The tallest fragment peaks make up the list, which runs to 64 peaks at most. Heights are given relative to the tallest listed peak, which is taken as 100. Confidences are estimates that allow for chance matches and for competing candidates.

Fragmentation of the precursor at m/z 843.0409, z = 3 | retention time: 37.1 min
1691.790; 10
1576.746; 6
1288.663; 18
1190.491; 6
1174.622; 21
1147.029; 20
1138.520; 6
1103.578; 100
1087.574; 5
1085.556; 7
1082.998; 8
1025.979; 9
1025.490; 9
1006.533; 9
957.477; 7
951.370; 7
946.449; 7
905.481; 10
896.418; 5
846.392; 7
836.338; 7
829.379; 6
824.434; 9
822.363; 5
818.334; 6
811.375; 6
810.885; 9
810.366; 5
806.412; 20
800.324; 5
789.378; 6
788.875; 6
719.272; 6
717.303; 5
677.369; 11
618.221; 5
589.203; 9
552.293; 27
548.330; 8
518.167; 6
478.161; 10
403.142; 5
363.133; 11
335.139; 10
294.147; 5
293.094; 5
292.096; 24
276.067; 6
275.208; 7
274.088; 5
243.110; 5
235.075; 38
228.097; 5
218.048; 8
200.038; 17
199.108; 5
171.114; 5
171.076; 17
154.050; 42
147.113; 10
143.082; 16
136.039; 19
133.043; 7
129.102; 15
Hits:
1. SM[Oxidation]GADGTTVDC[Carbamidomethyl]QNAPTVEEC[Carbamidomethyl]LKK (prob. 99%)
Mods: oxidation on M2, carbamidomethylation on C11 and carbamidomethylation on C20; Molecular formula: C100H167N29O41S3; Matched intensity: 73%; Cleavages seen: 17 of 22; Residues the ladder does not order: S1-M2, G6-T7, T8-V9, C11-Q12, C20-L21
Matched peaks: y1-H2O at 129.102, C(cam) immonium at 133.043, y1 at 147.113, b2-CH4SO at 171.076, internal PT-CO at 171.114, internal PT at 199.108, b3-CH4SO at 228.097, b2 at 235.075, internal QN at 243.110, b3-H2O at 274.088, y2 at 275.208, internal DC[Carbamidomethyl] at 276.067, b3 at 292.096, a4 at 335.139, b4 at 363.133, internal C[Carbamidomethyl]QN at 403.142, b5 at 478.161, internal DC[Carbamidomethyl]QN at 518.167, y4 at 548.330, y9++ at 552.293, b7-H2O at 618.221, y5 at 677.369, b8-H2O at 719.272, y13++ at 788.875, y6-NH3 at 789.378, y6 at 806.412, b9-H2O at 818.334, b9 at 836.338, y14++ at 846.392, y7 at 905.481, y16++ at 946.449, b10 at 951.370, y8 at 1006.533, y18++ at 1025.490, y19++ at 1082.998, y9-H2O at 1085.556, y9 at 1103.578, y21-NH3++ at 1138.520, y21++ at 1147.029, y10 at 1174.622, y11 at 1288.663, y13 at 1576.746, y14 at 1691.790

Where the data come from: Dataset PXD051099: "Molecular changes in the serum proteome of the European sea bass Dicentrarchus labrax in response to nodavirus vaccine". The sample material stems from Dicentrarchus labrax. The sample: material: blood serum. Protein cleavage by trypsin. Run on Orbitrap Exploris 480.